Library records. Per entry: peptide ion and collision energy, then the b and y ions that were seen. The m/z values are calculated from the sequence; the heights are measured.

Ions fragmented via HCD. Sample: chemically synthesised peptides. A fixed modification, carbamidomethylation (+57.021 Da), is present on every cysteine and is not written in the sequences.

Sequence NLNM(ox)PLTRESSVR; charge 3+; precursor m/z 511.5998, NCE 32
175.119,16 "y(1)+"
228.134,19 "b(2)+"
274.187,2 "y(2)+"
342.177,6 "b(3)+"
361.219,2 "y(3)+"
367.201,2 "y(6)++"
417.725,6 "y(7)++"
448.251,8 "y(4)+"
474.267,6 "y(8)++"
522.793,78 "y(9)++"
577.294,3 "y(5)+"
596.311,40 "y(10)++"
653.333,100 "y(11)++"
709.875,8 "y(12)++"

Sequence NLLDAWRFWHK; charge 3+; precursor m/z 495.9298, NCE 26
147.113,2 "y(1)+"
228.134,11 "b(2)+"
284.172,2 "y(2)+"
341.218,3 "b(3)+"
480.254,2 "y(6)++"
515.772,9 "y(7)++"
573.286,33 "y(8)++"
629.828,100 "y(9)++"
686.370,11 "y(10)++"

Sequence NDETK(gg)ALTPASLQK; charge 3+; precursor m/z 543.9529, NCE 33
147.113,7 "y(1)+"
230.077,19 "b(2)+"
275.171,10 "y(2)+"
322.192,39 "y(6)++"
359.120,8 "b(3)+"
372.716,4 "y(7)++"
387.175,1 "b(6)++"
388.255,5 "y(3)+"
460.167,5 "b(4)+"
475.287,15 "y(4)+"
494.241,2 "b(8)++"
546.325,18 "y(5)+"
585.846,2 "y(10)++"
636.370,2 "y(11)++"
643.377,100 "y(6)+"
702.305,2 "b(5)+"
744.425,23 "y(7)+"
773.342,8 "b(6)+"
857.509,5 "y(8)+"
886.427,5 "b(7)+"
928.546,4 "y(9)+"

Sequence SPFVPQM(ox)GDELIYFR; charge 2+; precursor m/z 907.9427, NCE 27
175.119,2 "y(1)+"
185.092,9 "b(2)+"
322.187,3 "y(2)+"
332.160,97 "b(3)+"
431.229,58 "b(4)+"
485.251,9 "y(3)+"
598.335,2 "y(4)+"
644.306,2 "y(10)++"
656.340,1 "b(6)+"
692.832,91 "y(11)++"
711.419,3 "y(5)+"
742.366,14 "y(12)++"
840.461,4 "y(6)+"
864.427,3 "y(14)++"
1012.510,6 "y(8)+"
1159.545,5 "y(9)+"
1287.604,2 "y(10)+"
1330.635,2 "b(12)+"
1384.657,100 "y(11)+"
1483.725,4 "y(12)+"
1630.793,2 "y(13)+"